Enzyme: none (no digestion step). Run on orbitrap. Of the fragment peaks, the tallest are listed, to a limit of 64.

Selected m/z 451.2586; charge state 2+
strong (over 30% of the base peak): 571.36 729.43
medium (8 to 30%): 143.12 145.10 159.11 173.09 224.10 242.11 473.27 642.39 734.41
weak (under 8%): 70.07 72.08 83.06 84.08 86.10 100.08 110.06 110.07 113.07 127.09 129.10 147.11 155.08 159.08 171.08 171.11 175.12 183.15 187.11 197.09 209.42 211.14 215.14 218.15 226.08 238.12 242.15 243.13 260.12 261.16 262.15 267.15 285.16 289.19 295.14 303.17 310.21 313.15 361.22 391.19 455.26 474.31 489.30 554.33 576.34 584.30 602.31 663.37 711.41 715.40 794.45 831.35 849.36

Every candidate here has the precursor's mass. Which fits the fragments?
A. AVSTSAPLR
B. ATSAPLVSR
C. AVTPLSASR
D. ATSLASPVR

Select B (ATSAPLVSR). Matched b and y fragment ions: 2 for A, 9 for B, 3 for C and 5 for D.

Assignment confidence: 99%
Ion assignments: {"571.36": "y(5)", "729.43": "y(7)", "145.10": "a(2)", "159.11": "int(VS-CO)", "242.11": "b(3)-H2O", "173.09": "b(2)", "642.39": "y(6)", "313.15": "b(4)-H2O", "187.11": "int(VS)", "711.41": "y(7)-H2O", "474.31": "y(4)", "155.08": "b(2)-H2O", "70.07": "Imm-P", "361.22": "y(3)", "86.10": "Imm-L/I", "211.14": "int(PL)", "159.08": "int(SA)", "262.15": "y(2)", "175.12": "y(1)", "72.08": "Imm-V", "554.33": "y(5)-NH3", "183.15": "int(PL-CO)", "260.12": "b(3)", "310.21": "int(PLV)"}